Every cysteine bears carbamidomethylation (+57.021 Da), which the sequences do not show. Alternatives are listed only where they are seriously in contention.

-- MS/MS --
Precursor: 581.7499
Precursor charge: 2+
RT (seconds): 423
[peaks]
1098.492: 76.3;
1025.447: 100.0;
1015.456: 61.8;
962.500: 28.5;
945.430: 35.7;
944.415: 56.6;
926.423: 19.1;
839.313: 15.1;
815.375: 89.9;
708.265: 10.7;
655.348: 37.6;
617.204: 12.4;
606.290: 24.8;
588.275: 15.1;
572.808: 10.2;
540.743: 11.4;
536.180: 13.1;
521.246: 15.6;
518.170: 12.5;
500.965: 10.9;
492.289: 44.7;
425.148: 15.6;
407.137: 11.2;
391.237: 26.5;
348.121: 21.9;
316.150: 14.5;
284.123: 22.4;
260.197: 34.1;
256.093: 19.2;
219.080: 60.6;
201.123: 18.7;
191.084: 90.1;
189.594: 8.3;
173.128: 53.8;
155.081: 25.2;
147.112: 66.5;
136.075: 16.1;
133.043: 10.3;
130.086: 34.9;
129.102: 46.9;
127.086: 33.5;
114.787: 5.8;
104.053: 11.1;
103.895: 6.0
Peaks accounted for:
m/z 104.053: M immonium
m/z 129.102: y1-H2O
m/z 130.086: y1-NH3
m/z 133.043: C(cam) immonium
m/z 136.075: Y immonium
m/z 147.112: y1
m/z 155.081: b2-CH4SO
m/z 191.084: a2
m/z 219.080: b2
m/z 260.197: y2
m/z 284.123: b3-CH4SO
m/z 348.121: b3
m/z 391.237: y3
m/z 407.137: internal CYT-H2O
m/z 425.148: internal CYT
m/z 492.289: y4
m/z 655.348: y5
m/z 708.265: b6-CH4SO
m/z 815.375: y6
m/z 944.415: y7
m/z 1015.456: y8
Candidates, best first:
1) M[+15.9949]AECYTMLK (confidence 99%)
Mods: oxidation on M1 | Chemical formula: C48H79N11O16S3 | Theoretical neutral mass: 1161.4868 Da | Precursor mass error: -1.4 ppm | Matched intensity: 59% | Cleavages seen: 8 of 8 | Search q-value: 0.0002 | Stretches of unproven order: none

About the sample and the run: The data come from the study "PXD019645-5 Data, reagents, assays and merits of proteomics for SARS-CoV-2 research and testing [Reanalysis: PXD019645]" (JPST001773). Peptides were generated by digestion with trypsin. Spectrometer: Orbitrap Fusion Lumos.